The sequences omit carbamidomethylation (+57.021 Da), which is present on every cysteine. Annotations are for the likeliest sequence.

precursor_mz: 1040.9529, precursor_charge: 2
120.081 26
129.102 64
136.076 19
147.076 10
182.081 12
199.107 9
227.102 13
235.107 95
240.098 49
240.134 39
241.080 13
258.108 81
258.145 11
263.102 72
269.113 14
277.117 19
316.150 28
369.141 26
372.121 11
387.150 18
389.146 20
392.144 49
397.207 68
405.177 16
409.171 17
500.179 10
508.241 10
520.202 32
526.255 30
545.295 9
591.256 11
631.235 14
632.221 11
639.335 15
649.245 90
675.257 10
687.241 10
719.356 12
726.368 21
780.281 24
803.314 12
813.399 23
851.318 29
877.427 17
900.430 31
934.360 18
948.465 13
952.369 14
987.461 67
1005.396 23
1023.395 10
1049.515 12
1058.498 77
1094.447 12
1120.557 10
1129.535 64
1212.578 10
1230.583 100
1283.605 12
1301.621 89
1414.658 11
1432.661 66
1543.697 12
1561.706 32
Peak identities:
* 182.081 = y1+ +Y
* 269.113 = y2+ +S
* 397.207 = y3+ +K
* 526.255 = y4+ +E
* 639.335 = y5+ +L
* 726.368 = y6+ +S
* 813.399 = y7+ +S
* 900.430 = y8+ +S
* 987.461 = y9+ +S
* 1058.498 = y10+ +A
* 1129.535 = y11+ +A
* 1230.583 = y12+ +T
* 1301.621 = y13+ +A
* 1432.661 = y14+ +M
* 1561.706 = y15+ +E
* 263.102 = b2+ +DF
* 392.144 = b3+ +E
* 520.202 = b4+ +Q
* 649.245 = b5+ +E
* 780.281 = b6+ +M
* 851.318 = b7+ +A
* 952.369 = b8+ +T
* 1094.447 = b10+ +AA
* 508.241 = y4-H2O+
* 1212.578 = y12-H2O+
* 1283.605 = y13-H2O+
* 1414.658 = y14-H2O+
* 1543.697 = y15-H2O+
* 631.235 = b5-H2O+
* 632.221 = b5-NH3+
* 934.360 = b8-H2O+
* 1005.396 = b9-H2O+
* 235.107 = a2+
* 240.098 = internal EQ-H2O
* 240.134 = internal EK-H2O
* 258.108 = internal EQ
* 258.145 = internal EK
* 277.117 = internal FE
* 369.141 = internal EQE-H2O
* 387.150 = internal EQE
* 389.146 = internal QEM
* 405.177 = internal FEQ
* 120.081 = imm F
* 136.076 = imm Y
Peptide matches: {"DFEQEMATAASSSSLEKSY": 0.99}
Modifications: none; Precursor mass error: -1.5 ppm; Explained intensity: 84%; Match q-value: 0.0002; Precursor neutral mass: 2079.891 Da; Order not shown by the fragments: D1-F2

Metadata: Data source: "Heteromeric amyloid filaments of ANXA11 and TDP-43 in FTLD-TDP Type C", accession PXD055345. organism=Homo sapiens. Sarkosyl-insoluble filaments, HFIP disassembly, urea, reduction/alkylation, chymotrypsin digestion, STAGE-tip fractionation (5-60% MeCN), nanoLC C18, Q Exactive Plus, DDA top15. Recorded for this sample: material: prefrontal cortex, sarkosyl-insoluble filament extract; clinical group: FTLD-TDP type C; extract: sarkosyl-insoluble, chymotrypsin digest; fraction: 2. The protease here was chymotrypsin. MS/MS on Q Exactive Plus, fragmentation by HCD.